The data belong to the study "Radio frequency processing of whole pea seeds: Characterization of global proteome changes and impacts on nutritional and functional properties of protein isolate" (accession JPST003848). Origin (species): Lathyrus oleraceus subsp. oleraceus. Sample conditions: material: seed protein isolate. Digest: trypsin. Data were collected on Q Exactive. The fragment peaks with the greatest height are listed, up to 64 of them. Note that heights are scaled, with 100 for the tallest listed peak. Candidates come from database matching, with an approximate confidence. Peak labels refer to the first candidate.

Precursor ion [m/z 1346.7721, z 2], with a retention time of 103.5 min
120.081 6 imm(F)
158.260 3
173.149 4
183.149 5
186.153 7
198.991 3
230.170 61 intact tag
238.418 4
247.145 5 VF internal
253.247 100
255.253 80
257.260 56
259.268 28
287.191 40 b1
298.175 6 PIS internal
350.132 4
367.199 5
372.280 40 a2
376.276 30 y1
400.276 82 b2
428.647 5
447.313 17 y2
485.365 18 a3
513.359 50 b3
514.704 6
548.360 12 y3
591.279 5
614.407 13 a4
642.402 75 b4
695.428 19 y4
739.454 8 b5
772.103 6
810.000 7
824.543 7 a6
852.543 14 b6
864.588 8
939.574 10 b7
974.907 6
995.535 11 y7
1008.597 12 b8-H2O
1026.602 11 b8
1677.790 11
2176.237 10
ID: (+229.16)-GLIEPISSVFVNLVNADFTAK(+229.16)
ID confidence: 99%
Modifications: a TMT 6/10/11-plex tag on the N-terminus and a TMT 6/10/11-plex tag on K21
Error: +1.6 ppm
Bond coverage: 13 of 20
Precursor neutral mass: 2691.530 Da